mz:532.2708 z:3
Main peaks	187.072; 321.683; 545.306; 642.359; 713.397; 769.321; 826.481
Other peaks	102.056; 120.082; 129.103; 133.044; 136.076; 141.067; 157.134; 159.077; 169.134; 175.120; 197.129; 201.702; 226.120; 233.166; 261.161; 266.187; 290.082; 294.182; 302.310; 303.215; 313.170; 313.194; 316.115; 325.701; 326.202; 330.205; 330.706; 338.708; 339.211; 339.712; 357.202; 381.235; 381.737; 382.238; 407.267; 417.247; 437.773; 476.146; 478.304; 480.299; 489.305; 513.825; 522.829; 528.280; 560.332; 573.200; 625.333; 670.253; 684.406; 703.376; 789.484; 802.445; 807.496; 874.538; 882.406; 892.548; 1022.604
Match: GEEC[+57.0215]PPVLAPQLER, probability 0.99
Formula: C68H111N19O23S
Error: +5.3 ppm
Share of listed intensity explained: 68%
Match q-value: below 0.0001
Source protein: NLR family pyrin domain containing 8 (NLRP8, E1BL33)
Residues: 833-846
Species: Bos taurus
Precursor neutral mass: 1593.791 Da
Stretches of unproven order: G1-E2, L12-E13
Marked peaks: 102.056 E immonium | 133.044 C(cam) immonium | 159.077 a2 | 169.134 internal-PV-CO | 175.120 y1 | 187.072 b2 | 197.129 internal-PV | 226.120 internal-PQ | 290.082 internal-EC[+57.0215] | 294.182 internal-PPV | 313.170 y5-NH3^2+ | 316.115 b3 | 321.683 y5^2+ | 357.202 y6^2+ | 407.267 internal-PPVL | 417.247 y3 | 476.146 b4 | 478.304 internal-PPVLA | 528.280 y4-NH3 | 545.306 y4 | 560.332 y10^2+ | 573.200 b5 | 625.333 y5-NH3 | 642.359 y5 | 670.253 b6 | 713.397 y6 | 769.321 b7 | 826.481 y7 | 882.406 b8 | 1022.604 y9

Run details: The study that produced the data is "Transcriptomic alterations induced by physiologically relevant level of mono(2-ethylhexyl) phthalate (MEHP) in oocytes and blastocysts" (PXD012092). The sample material stems from Bos taurus. Sample conditions: material: in vitro matured oocytes (pool of 200). Digestion enzyme: trypsin. Which instrument? Q Exactive.